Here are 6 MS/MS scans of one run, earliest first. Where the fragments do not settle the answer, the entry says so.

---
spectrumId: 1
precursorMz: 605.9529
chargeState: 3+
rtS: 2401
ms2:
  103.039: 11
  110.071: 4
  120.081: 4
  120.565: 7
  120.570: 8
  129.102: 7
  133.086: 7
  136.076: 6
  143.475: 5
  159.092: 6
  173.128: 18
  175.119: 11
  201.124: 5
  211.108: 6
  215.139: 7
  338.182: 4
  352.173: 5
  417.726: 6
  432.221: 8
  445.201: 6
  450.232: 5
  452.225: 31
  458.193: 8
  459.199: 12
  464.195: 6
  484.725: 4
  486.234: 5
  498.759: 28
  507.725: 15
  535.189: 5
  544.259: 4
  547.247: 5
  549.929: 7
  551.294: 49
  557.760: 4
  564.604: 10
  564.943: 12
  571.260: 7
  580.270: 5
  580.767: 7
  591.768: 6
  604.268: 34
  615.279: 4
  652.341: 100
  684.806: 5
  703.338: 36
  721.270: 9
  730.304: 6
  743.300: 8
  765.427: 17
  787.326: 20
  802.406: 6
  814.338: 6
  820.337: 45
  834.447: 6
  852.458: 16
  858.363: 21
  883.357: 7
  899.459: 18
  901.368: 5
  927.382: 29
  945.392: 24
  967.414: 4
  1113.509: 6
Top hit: N(-nh3)DNAHWVPPVVGDQER
Estimated probability: 35%
Alternatives: NDN(-nh3)AHWVPPVVGDQER (prob. 35%); another sequence or form (prob. 30%)
The site of the modification is ambiguous.
Observed mass: 1814.837 Da
Matched peaks, assuming the first:
* 175.119 = y1+
* 432.221 = y3+
* 547.247 = y4+
* 604.268 = y5+
* 703.338 = y6+
* 352.173 = y6++
* 802.406 = y7+
* 899.459 = y8+
* 450.232 = y8++
* 498.759 = y9++
* 535.189 = b5+
* 721.270 = b6+
* 820.337 = b7+
* 459.199 = b8++
* 507.725 = b9++
* 1113.509 = b10+
* 110.071 = imm(H)
* 159.092 = imm(W)

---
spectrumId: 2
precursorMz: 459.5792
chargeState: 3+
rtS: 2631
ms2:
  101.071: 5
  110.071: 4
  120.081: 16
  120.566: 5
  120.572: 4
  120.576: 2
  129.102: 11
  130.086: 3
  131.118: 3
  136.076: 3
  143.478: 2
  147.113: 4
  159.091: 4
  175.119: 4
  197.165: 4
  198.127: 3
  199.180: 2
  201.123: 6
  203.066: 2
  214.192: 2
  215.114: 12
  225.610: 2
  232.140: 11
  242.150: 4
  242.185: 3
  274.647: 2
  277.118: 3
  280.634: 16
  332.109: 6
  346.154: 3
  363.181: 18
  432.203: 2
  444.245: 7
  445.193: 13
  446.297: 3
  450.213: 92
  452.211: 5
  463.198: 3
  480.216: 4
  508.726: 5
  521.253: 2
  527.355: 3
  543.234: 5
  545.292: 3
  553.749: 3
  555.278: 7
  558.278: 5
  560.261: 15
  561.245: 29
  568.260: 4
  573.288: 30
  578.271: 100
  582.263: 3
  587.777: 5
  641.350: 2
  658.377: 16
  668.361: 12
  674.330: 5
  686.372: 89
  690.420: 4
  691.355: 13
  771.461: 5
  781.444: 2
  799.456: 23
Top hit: KLSDELLQSM(cam)R
Estimated probability: 55%
Alternatives: another sequence or form (prob. 45%)
Observed mass: 1375.716 Da
Matched peaks:
* 175.119 = y1+
* 363.181 = y2+
* 450.213 = y3+
* 225.610 = y3++
* 578.271 = y4+
* 691.355 = y5+
* 242.185 = b2+
* 444.245 = b4+
* 573.288 = b5+
* 686.372 = b6+
* 799.456 = b7+
* 346.154 = y2-NH3+
* 432.203 = y3-H2O+
* 560.261 = y4-H2O+
* 561.245 = y4-NH3+
* 280.634 = y4-H2O++
* 674.330 = y5-NH3+
* 555.278 = b5-H2O+
* 668.361 = b6-H2O+
* 781.444 = b7-H2O+
* 214.192 = a2+
* 545.292 = a5+
* 658.377 = a6+
* 771.461 = a7+
* 201.123 = int LS
* 203.066 = int SD
* 242.150 = int LQ
* 332.109 = int SDE
* 445.193 = int LSDE
* 101.071 = imm(Q)

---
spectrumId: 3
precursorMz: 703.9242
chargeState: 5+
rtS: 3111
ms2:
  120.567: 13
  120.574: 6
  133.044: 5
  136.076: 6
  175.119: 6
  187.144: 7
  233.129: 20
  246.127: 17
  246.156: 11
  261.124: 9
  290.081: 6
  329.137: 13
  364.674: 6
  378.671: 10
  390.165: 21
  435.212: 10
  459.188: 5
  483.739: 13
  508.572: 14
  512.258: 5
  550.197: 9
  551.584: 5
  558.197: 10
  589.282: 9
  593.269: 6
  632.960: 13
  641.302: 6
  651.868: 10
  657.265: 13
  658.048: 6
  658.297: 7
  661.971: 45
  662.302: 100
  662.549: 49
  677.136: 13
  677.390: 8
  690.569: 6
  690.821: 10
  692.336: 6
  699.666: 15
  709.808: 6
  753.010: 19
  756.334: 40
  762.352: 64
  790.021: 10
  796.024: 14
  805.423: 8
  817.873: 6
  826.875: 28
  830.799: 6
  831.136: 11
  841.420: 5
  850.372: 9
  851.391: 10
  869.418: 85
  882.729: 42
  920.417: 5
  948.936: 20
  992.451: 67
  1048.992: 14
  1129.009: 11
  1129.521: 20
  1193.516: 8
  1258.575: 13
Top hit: M(ox)TDGHVVLPYEC(cam)ISMIEPHREAYEEHEAR with an M+1 precursor
Estimated probability: 95%
Alternatives: MTDGH(ox)VVLPYEC(cam)ISMIEPHREAYEEHEAR with an M+1 precursor (prob. 5%)
The site of the modification is ambiguous.
Mods: oxidation on M1 and carbamidomethylation on C12; Chemical formula: C150H228N42O50S3; Monoisotopic mass: 3513.5752 Da; From protein: Chromosome condensation protein dpy-27 (dpy-27, P48996); Observed mass: 3514.585 Da (M+1 peak)
Matched peaks, assuming the first:
* 175.119 = y1+
* 246.156 = y2+
* 512.258 = y4+
* 641.302 = y5+
* 762.352 = y12++
* 508.572 = y12+++
* 826.875 = y13++
* 551.584 = y13+++
* 589.282 = y14+++
* 948.936 = y15++
* 632.960 = y15+++
* 992.451 = y16++
* 661.971 = y16+++
* 1048.992 = y17++
* 699.666 = y17+++
* 1129.009 = y18++
* 753.010 = y18+++
* 796.024 = y19+++
* 850.372 = y20+++
* 882.729 = y21+++
* 920.417 = y22+++
* 558.197 = b5+
* 657.265 = b6+
* 329.137 = b6++
* 756.334 = b7+
* 378.671 = b7++
* 869.418 = b8+
* 435.212 = b8++
* 483.739 = b9++
* 1258.575 = b11+
* 709.808 = b12++
* 817.873 = y13-H2O++
* 593.269 = b6-CH4SO+
* 692.336 = b7-CH4SO+
* 805.423 = b8-CH4SO+
* 841.420 = a8+
* 233.129 = int PY-CO
* 261.124 = int PY
* 290.081 = int EC(cam)
* 390.165 = int PYE
* 550.197 = int PYEC(cam)
* 133.044 = imm(C(cam))
* 136.076 = imm(Y)
* 662.302 = y16+++ iso1

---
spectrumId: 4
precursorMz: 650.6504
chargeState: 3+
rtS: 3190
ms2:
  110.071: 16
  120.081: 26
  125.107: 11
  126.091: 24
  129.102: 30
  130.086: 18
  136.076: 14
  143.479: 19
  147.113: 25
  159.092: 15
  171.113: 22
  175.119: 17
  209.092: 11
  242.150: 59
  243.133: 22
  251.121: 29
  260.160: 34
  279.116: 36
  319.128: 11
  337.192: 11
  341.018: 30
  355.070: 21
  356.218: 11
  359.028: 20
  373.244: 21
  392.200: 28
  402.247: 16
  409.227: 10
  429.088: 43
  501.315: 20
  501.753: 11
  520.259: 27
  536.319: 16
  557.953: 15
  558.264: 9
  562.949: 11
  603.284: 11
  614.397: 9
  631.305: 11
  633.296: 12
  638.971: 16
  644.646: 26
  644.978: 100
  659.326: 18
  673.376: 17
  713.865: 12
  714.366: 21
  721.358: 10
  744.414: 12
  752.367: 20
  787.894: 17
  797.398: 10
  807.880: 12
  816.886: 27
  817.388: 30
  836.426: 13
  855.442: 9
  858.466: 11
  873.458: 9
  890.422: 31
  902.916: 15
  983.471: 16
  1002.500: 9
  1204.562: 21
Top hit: (ac)-KFEWLSDEEAHFNKK
Estimated probability: 65%
Alternatives: K(ac)FEWLSDEEAHFNKK (prob. 25%)
The site of the modification is ambiguous.
From protein: Mitotic chromosome and X-chromosome-associated protein mix-1 (mix-1, Q09591); Observed mass: 1948.929 Da
Matched peaks, assuming the first:
* 147.113 = y1+
* 536.319 = y4+
* 673.376 = y5+
* 337.192 = y5++
* 744.414 = y6+
* 873.458 = y7+
* 1002.500 = y8+
* 501.753 = y8++
* 1204.562 = y10+
* 659.326 = y11++
* 752.367 = y12++
* 816.886 = y13++
* 890.422 = y14++
* 171.113 = b1+
* 129.102 = y1-H2O+
* 130.086 = y1-NH3+
* 855.442 = y7-H2O+
* 807.880 = y13-H2O++
* 644.646 = precursor-H2O+++
* 644.978 = precursor-NH3+++
* 110.071 = imm(H)
* 120.081 = imm(F)
* 159.092 = imm(W)
* 817.388 = y13++ iso1

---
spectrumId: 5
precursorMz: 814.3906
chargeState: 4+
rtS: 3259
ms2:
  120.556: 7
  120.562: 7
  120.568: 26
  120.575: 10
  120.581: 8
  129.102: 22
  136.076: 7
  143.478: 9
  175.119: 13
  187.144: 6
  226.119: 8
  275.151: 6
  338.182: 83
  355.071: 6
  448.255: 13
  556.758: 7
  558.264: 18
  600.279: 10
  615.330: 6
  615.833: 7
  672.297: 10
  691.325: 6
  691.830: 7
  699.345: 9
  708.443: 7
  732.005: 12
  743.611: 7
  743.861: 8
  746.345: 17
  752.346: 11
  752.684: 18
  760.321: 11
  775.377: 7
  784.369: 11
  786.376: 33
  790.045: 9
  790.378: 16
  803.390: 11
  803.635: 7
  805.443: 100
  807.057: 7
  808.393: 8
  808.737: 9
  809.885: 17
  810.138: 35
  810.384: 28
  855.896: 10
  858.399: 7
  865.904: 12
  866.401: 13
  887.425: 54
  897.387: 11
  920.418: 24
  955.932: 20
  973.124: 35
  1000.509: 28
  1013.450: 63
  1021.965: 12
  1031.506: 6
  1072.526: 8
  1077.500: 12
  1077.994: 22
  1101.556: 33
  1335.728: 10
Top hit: (+26)-AADDRNETGRPATPTMEADKTLTSVFDYR
Estimated probability: 25%
Alternatives: another sequence or form (prob. 75%)
Observed mass: 3253.533 Da
Matched peaks:
* 175.119 = y1+
* 338.182 = y2+
* 600.279 = y4+
* 699.345 = y5+
* 786.376 = y6+
* 887.425 = y7+
* 1000.509 = y8+
* 1101.556 = y9+
* 615.330 = y10++
* 743.611 = y26++++
* 556.758 = b10++
* 691.325 = b13++
* 790.378 = b15++
* 855.896 = b16++
* 920.418 = b17++
* 955.932 = b18++
* 1013.450 = b19++
* 1077.500 = b20++
* 752.346 = b21+++
* 790.045 = b22+++
* 973.124 = b27+++
* 809.885 = precursor-H2O++++
* 810.138 = precursor-NH3++++
* 136.076 = imm(Y)
* 615.833 = y10++ iso1
* 691.830 = b13++ iso1
* 743.861 = y26++++ iso1
* 752.684 = b21+++ iso1
* 810.384 = precursor-NH3++++ iso1
* 1077.994 = b20++ iso1

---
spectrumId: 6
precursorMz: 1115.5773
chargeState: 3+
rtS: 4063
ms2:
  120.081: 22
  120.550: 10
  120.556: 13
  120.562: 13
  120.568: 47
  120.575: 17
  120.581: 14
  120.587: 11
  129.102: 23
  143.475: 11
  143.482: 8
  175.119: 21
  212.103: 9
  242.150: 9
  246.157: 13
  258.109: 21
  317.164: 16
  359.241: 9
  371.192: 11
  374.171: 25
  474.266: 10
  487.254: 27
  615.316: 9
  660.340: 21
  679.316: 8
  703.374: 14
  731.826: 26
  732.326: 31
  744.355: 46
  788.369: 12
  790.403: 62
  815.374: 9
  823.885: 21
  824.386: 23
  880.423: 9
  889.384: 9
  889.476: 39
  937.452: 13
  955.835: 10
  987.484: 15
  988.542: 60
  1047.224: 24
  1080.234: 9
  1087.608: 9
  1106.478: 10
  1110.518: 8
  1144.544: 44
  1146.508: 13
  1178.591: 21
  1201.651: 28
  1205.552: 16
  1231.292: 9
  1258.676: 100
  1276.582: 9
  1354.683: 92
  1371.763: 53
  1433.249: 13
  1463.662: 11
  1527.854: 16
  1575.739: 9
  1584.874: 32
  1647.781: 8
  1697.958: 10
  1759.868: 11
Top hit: M(ox)K(me3)PGC(cam)EQFAVAADIALGGVLGNVVVSTQDIAR
Estimated probability: 65%
Alternatives: MK(me3)P(ox)GC(cam)EQFAVAADIALGGVLGNVVVSTQDIAR (prob. 20%); another sequence or form (prob. 15%)
The site of the modification is ambiguous.
From protein: Mitotic chromosome and X-chromosome-associated protein mix-1 (mix-1, Q09591); Observed mass: 3343.710 Da
Matched peaks, assuming the first:
* 175.119 = y1+
* 246.157 = y2+
* 359.241 = y3+
* 474.266 = y4+
* 703.374 = y6+
* 790.403 = y7+
* 889.476 = y8+
* 988.542 = y9+
* 1087.608 = y10+
* 1201.651 = y11+
* 1258.676 = y12+
* 1371.763 = y13+
* 1527.854 = y15+
* 1584.874 = y16+
* 1697.958 = y17+
* 889.384 = b7+
* 1463.662 = b13+
* 732.326 = b13++
* 1647.781 = b15+
* 824.386 = b15++
* 987.484 = b19++
* 242.150 = int AVA
* 258.109 = int EQ
* 371.192 = int AADI
* 120.081 = imm(F)

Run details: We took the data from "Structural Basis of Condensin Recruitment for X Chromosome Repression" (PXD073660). Biological source: Caenorhabditis elegans. Sample conditions: treatment: BS3 cross-linking; dose: 0.5 mM BS3; extract: in-gel trypsin digest of cross-linked bands. Digested with trypsin. Analysis was carried out on Orbitrap Ascend.